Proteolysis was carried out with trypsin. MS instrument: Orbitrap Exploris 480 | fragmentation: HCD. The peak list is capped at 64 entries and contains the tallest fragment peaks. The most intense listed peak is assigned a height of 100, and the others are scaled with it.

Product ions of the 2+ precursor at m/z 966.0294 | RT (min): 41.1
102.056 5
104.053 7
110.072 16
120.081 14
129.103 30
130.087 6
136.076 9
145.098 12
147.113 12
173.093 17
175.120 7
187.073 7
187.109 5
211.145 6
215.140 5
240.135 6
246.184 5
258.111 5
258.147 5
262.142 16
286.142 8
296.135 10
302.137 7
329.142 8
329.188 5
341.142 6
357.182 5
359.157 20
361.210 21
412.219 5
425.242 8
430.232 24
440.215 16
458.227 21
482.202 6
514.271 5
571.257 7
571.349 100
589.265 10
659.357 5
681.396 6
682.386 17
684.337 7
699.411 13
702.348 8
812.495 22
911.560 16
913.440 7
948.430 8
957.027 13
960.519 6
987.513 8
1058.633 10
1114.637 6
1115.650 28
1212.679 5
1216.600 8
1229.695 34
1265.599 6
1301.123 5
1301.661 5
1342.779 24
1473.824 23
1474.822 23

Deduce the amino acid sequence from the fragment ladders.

The precursor, m/z 966.0294 with charge state 2+, has neutral mass 1930.044 Da.

Starting from water plus a proton (19.018), the y series reads from the C-terminus:
y1 147.113: +128.095 = K
y2 262.142: +115.029 = D
y3 361.210: +99.068 = V
y5 571.349: +210.139 = a gap that could be L/I + P
y6 699.411: +128.062 = Q
y7 812.495: +113.084 = L/I
y8 911.560: +99.065 = V
y9 1058.633: +147.073 = F
y10 1115.650: +57.017 = G
y11 1229.695: +114.045 = N
y12 1342.779: +113.084 = L/I
y13 1473.824: +131.045 = M
Subtracting the last y ion from MH+: 457.23 = residues left unassigned

b series | from N-terminus | start H+ (1.007):
b2 173.093: +172.086 = a gap that could be A + T
b3 302.137: +129.044 = E
b4 359.157: +57.020 = G
b5 458.227: +99.070 = V
b6 589.265: +131.038 = M
b7 702.348: +113.083 = L/I

The steps fix (172.086 Da)EGVMLNGFVLQ(210.139 Da)VDK, where a mass stands for residues that they leave open. L stands for leucine or isoleucine, which have the same mass.

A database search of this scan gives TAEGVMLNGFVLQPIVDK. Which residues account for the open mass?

The gap of 172.086 is TA, calculated 172.085.
The gap of 210.139 is PI, calculated 210.137.
The peptide's calculated mass is 1930.023 Da.

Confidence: 99%
Ions assigned:
102.056 → immonium E
104.053 → immonium M
120.081 → immonium F
129.103 → y1-H2O
130.087 → y1-NH3
145.098 → a2
147.113 → y1
173.093 → b2
187.073 → internal EG
211.145 → internal PI
258.111 → internal AEG
262.142 → y2
286.142 → internal EGV
302.137 → b3
341.142 → b4-H2O
359.157 → b4
361.210 → y3
425.242 → internal PIVD
430.232 → a5
440.215 → b5-H2O
458.227 → b5
571.257 → b6-H2O
571.349 → y5
589.265 → b6
681.396 → y6-H2O
682.386 → y6-NH3
684.337 → b7-H2O
699.411 → y6
702.348 → b7
812.495 → y7
911.560 → y8
957.027 → precursor-H2O++
1058.633 → y9
1115.650 → y10
1212.679 → y11-NH3
1229.695 → y11
1342.779 → y12
1473.824 → y13
1474.822 → y13 M+1